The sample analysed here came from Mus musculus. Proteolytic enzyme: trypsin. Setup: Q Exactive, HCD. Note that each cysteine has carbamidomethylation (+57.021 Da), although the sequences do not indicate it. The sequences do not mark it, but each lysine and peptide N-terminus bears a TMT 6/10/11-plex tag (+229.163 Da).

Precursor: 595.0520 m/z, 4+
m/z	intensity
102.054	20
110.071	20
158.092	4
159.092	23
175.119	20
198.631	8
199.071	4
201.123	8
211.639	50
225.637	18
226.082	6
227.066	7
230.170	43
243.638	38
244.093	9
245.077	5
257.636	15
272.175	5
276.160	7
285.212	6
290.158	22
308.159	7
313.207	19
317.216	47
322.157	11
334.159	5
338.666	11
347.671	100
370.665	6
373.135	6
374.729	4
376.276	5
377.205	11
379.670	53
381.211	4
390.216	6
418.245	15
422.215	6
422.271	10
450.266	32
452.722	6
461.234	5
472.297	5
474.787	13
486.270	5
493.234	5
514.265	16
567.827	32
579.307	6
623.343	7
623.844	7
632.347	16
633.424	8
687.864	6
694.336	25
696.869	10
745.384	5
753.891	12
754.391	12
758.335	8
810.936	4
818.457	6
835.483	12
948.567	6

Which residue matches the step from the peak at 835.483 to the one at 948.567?
The gap is 113.084, which matches leucine or isoleucine (L/I), residue mass 113.084.

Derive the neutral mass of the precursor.
2376.179 Da [(m/z − 1.00728) × 4].

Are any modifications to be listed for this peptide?
Yes, record oxidation on M1.

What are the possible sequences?
M(+15.99)HEDINEEWISDKTR, 99%

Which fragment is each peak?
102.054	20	E immonium
110.071	20	H immonium
158.092	4	y1-17
159.092	23	W immonium
175.119	20	y1
198.631	8	none
199.071	4	none
201.123	8	IS internal
211.639	50	none
225.637	18	none
226.082	6	NE-18 internal
227.066	7	ED-18 internal
230.170	43	tag ion
243.638	38	none
244.093	9	NE internal
245.077	5	ED internal
257.636	15	b2^2
272.175	5	none
276.160	7	none
285.212	6	none
290.158	22	none
308.159	7	none
313.207	19	none
317.216	47	y3^2
322.157	11	b3^2
334.159	5	none
338.666	11	none
347.671	100	none
370.665	6	b4-18^2
373.135	6	NEE internal
374.729	4	y4^2
376.276	5	none
377.205	11	b1
379.670	53	b4^2
381.211	4	none
390.216	6	none
418.245	15	y5^2
422.215	6	none
422.271	10	none
450.266	32	b2-64
452.722	6	none
461.234	5	none
472.297	5	none
474.787	13	y6^2
486.270	5	a2
493.234	5	b6^2
514.265	16	b2
567.827	32	y7^2
579.307	6	b3-64
623.343	7	y8-18^2
623.844	7	y8-18^2 M+1
632.347	16	y8^2
633.424	8	y3
687.864	6	y9-18^2
694.336	25	b4-64
696.869	10	y9^2
745.384	5	y10-17^2
753.891	12	y10^2
754.391	12	y10^2 M+1
758.335	8	b4
810.936	4	none
818.457	6	y5-17
835.483	12	y5
948.567	6	y6

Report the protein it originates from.
NADH-ubiquinone oxidoreductase 75 kDa subunit, mitochondrial (Ndufs1, Q91VD9), residues 277 to 291.